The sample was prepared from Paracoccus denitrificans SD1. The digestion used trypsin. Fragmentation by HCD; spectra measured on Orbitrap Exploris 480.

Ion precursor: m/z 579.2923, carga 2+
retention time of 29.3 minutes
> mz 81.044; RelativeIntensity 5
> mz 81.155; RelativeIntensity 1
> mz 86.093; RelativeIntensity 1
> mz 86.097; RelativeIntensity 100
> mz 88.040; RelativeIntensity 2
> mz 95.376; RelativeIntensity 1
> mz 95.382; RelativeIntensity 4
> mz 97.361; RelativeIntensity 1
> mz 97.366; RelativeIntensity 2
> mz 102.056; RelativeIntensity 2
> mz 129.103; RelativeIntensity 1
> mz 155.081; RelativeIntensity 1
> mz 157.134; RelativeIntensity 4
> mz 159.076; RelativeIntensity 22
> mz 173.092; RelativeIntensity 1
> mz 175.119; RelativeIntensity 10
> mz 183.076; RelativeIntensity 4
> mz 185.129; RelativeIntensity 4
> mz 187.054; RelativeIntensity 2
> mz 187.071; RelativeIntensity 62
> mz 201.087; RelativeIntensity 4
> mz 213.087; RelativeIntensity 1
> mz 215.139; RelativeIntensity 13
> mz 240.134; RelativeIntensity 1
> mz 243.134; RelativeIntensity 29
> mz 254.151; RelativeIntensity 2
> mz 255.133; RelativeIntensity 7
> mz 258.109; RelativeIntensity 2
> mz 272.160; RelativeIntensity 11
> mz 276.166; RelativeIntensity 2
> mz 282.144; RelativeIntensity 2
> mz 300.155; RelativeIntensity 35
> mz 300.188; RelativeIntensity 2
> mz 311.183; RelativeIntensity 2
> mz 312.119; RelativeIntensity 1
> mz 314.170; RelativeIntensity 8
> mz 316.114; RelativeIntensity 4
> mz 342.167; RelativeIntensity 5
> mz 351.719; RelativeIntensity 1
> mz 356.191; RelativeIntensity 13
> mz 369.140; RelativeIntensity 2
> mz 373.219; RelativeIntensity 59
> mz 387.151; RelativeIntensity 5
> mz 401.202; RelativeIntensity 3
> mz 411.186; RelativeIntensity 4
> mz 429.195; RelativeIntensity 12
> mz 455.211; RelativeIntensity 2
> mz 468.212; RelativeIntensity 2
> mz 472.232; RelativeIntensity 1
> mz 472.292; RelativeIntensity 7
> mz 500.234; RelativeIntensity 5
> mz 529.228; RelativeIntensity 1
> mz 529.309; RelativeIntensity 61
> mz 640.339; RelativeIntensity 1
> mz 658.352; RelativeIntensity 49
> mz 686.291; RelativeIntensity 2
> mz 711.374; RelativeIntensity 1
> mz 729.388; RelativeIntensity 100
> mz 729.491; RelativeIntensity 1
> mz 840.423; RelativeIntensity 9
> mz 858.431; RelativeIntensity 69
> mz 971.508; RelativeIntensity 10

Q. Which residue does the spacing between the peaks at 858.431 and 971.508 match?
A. Difference 113.077, in line with leucine or isoleucine (L/I) (residue mass 113.084).

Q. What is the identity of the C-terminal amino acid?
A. R (arginine).

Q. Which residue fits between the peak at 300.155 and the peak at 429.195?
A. The spacing comes out at 129.040. That corresponds to glutamate (E), residue mass 129.043.

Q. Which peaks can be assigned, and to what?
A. 175.12 y1 | 276.17 y2 | 373.22 y3 | 472.29 y4 | 529.31 y5 | 658.35 y6 | 729.39 y7 | 858.43 y8 | 971.51 y9 | 187.07 b2 | 300.16 b3 | 429.20 b4 | 500.23 b5 | 356.19 y3-17 | 640.34 y6-18 | 711.37 y7-18 | 840.42 y8-18 | 282.14 b3-18 | 411.19 b4-18 | 88.04 a1 | 159.08 a2 | 272.16 a3 | 401.20 a4 | 157.13 int. AL-28 | 173.09 int. EA-28 | 183.08 int. EA-18 | 185.13 int. AL | 201.09 int. EA | 215.14 int. LE-28 | 243.13 int. LE | 254.15 int. GVP | 258.11 int. AEG | 314.17 int. ALE | 387.15 int. EAEG | 86.10 imm(L/I) | 102.06 imm(E)

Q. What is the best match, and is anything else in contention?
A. DALEAEGVPTR - secure, 99%

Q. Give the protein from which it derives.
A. Transketolase (Pden_1275, A1B1I6), residues 572 to 582.

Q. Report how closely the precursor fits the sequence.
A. That is an error of -2.0 ppm, since the calculated m/z is 579.2935.